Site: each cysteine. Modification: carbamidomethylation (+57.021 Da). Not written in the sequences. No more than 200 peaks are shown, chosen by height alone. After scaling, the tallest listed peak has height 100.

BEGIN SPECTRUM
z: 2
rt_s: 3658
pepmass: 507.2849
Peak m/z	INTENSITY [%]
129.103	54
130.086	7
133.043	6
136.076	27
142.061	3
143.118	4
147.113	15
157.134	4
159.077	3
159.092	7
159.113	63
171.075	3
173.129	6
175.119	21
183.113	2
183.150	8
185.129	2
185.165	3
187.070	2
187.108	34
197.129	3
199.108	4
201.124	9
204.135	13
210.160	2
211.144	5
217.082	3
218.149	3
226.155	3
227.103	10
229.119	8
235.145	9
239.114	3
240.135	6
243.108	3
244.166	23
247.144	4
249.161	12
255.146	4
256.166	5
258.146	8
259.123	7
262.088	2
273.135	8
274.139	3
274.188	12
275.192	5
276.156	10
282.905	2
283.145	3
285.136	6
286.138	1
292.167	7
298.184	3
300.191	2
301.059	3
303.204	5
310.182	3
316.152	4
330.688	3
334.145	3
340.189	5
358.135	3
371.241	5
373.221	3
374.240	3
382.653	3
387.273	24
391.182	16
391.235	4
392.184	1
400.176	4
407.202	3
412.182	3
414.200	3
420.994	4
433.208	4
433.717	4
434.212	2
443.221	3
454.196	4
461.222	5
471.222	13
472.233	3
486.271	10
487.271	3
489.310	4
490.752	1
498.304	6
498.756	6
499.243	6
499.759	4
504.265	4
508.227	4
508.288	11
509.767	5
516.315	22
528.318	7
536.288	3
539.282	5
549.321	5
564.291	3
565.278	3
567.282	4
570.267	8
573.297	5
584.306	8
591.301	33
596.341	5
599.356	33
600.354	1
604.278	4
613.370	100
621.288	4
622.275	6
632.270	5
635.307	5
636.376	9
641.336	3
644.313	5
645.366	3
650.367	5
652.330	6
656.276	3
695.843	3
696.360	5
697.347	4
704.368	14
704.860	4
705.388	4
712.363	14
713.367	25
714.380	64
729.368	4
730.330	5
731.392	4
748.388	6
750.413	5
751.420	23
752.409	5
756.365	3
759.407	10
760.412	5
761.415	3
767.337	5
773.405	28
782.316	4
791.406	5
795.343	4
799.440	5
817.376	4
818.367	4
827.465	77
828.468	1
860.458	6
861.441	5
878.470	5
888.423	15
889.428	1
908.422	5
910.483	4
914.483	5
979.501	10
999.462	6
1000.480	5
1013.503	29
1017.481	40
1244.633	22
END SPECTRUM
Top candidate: SVLDAGNLPK
Confidence: very high
Modified residues: none
Theoretical neutral mass: 1012.5553 Da
Mass error: -0.1 ppm
Bond coverage: 6 of 9
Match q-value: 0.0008
Measured neutral mass: 1012.555 Da
Order not fixed by the main ion series: S1-V2, G6-L8
Marked peaks:
129.103	y1-H2O
130.086	y1-NH3
147.113	y1
159.113	a2
187.108	b2
226.155	y2-H2O
243.108	internal-AGN
244.166	y2
300.191	b3
358.135	internal-DAGN
528.318	y5
599.356	y6
600.354	y6 13C
697.347	y7-NH3
714.380	y7
827.465	y8
828.468	y8 13C
Looks chimeric with: IYKVEDCPELVR [z=3] - y1 175.119, y2 274.188, y3 387.273, y4 516.315, y5 613.370, b6 748.388, y7 888.423, b7 908.422, y10 1244.633

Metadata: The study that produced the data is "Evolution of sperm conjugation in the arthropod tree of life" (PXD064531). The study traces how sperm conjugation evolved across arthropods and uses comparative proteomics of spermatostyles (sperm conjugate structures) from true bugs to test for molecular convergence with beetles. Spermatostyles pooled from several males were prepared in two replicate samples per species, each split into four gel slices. Sample details: organism: Cuerna striata; material: spermatostyles (pooled from several males); extract: SDS-PAGE gel slice, in-gel tryptic digest; fraction: gel slice 3. Enzyme: trypsin. MS/MS acquired on Orbitrap Fusion Lumos.